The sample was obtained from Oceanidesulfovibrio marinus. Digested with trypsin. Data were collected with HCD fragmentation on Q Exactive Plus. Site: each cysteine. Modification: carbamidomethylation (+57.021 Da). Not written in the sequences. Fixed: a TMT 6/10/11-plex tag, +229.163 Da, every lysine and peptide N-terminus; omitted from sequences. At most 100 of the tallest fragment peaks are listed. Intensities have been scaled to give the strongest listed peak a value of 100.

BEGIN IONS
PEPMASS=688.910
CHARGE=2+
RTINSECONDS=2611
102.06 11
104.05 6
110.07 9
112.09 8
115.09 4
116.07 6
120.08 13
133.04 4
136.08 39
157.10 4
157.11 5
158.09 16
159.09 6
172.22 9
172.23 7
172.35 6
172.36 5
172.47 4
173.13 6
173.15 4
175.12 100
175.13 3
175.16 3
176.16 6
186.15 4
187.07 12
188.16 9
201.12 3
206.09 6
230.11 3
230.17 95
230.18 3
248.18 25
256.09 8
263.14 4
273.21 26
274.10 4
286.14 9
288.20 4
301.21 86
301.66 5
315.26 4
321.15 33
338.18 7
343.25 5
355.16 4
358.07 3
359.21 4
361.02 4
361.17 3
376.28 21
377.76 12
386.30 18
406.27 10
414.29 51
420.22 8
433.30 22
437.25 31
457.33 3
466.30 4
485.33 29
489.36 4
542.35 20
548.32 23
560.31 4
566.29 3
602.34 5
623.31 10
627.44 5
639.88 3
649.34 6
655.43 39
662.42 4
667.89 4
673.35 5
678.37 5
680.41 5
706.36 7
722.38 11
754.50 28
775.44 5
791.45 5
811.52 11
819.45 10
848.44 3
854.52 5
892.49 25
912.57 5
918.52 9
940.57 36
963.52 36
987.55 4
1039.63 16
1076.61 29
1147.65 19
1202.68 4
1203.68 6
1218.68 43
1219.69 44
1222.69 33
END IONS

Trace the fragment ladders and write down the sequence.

The neutral mass of the precursor (m/z 688.910, 2+) is 1375.805 Da.

y ladder, read from the C-terminal end, beginning with water plus a proton (19.018):
y1 175.12: +156.10 = R
y2 338.18: +163.06 = Y
y3 437.25: +99.07 = V
y4 566.29: +129.04 = E
y5 623.31: +57.02 = G
y6 722.38: +99.07 = V
y8 892.49: +170.11 = perhaps A + V, or G + L/I (order unknown)
y9 963.52: +71.03 = A
y10 1076.61: +113.09 = L/I
Taking the last y ion from MH+ leaves 300.20 = A with the terminal +229.16

We read the b series from the N-terminus, starting from a proton (1.007):
b1 301.21: +300.20 = A with the terminal +229.16
b2 414.29: +113.08 = L/I
b3 485.33: +71.04 = A
b4 542.35: +57.02 = G
b5 655.43: +113.08 = L/I
b6 754.50: +99.07 = V
b7 811.52: +57.02 = G
b8 940.57: +129.05 = E
b9 1039.63: +99.06 = V
Remaining mass between the last b ion and MH+ - H2O: 319.17 = perhaps R + Y (order unknown)

The peptide comes out as AIAGLVGEVYR, calculated mass 1375.803 Da. The steps do not tell L from I, so the letters chosen there are not shown by the ladders.

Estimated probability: 99%
Fragment ions: 102.06 is imm(E), 112.09 is imm(R-NH3), 136.08 is imm(Y), 157.10 is internal VG, 157.11 is y1-H2O, 158.09 is y1-NH3, 175.12 is y1, 187.07 is internal GE, 230.17 is cleaved tag, 263.14 is internal VY, 273.21 is a1, 286.14 is internal VGE, 301.21 is b1, 321.15 is y2-NH3, 338.18 is y2, 386.30 is a2, 414.29 is b2, 420.22 is y3-NH3, 437.25 is y3, 457.33 is a3, 485.33 is b3, 542.35 is b4, 566.29 is y4, 623.31 is y5, 627.44 is a5, 655.43 is b5, 722.38 is y6, 754.50 is b6, 811.52 is b7, 892.49 is y8, 912.57 is a8, 940.57 is b8, 963.52 is y9, 1039.63 is b9, 1076.61 is y10